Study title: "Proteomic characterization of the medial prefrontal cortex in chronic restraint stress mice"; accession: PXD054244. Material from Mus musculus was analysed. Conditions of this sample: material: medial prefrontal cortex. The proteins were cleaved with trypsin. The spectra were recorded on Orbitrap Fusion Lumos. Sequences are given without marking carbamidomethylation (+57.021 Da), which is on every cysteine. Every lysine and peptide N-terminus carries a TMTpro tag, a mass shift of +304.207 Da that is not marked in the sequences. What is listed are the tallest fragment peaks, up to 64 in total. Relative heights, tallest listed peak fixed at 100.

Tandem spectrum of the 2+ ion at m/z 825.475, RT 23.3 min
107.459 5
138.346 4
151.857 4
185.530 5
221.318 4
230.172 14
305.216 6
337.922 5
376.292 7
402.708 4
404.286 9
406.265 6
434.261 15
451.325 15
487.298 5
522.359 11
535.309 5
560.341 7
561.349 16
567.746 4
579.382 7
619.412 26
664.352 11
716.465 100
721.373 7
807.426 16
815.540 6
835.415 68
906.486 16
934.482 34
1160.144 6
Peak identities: 451.325 -> y1+ +K, 522.359 -> y2+ +A, 619.412 -> y3+ +P, 716.465 -> y4+ +P, 815.540 -> y5+ +V, 434.261 -> b1+ +E, 535.309 -> b2+ +T, 664.352 -> b3+ +E, 721.373 -> b4+ +G, 835.415 -> b5+ +N, 934.482 -> b6+ +V, 406.265 -> a1+, 807.426 -> a5+, 906.486 -> a6+, 305.216 -> tag ion
Peptide: ETEGNVPPAK
Estimated confidence: 0.99
Monoisotopic mass: 1648.9281 Da
Bonds covered: 9 of 9
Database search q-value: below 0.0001
Protein match: Microtubule-actin cross-linking factor 1, isoforms 1/2/3/4 (Macf1, Q9QXZ0)
Neutral mass: 1648.935 Da